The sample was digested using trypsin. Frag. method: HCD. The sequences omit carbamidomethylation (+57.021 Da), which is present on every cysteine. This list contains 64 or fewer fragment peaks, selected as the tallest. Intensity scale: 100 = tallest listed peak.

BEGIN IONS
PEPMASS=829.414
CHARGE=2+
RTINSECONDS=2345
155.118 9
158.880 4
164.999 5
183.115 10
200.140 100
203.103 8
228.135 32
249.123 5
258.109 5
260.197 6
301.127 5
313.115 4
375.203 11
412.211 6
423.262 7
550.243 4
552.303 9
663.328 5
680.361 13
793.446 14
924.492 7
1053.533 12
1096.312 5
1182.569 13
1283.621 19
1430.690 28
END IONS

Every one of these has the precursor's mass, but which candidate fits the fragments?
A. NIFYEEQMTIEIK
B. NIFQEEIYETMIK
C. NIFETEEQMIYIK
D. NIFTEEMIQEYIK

Answer: D

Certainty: 99%
Annotated peaks: 200.14 a2; 228.14 b2; 249.12 internal FT; 258.11 internal QE; 260.20 y2; 375.20 b3; 423.26 y3; 552.30 y4; 663.33 y5-NH3; 680.36 y5; 793.45 y6; 924.49 y7; 1053.53 y8; 1182.57 y9; 1283.62 y10; 1430.69 y11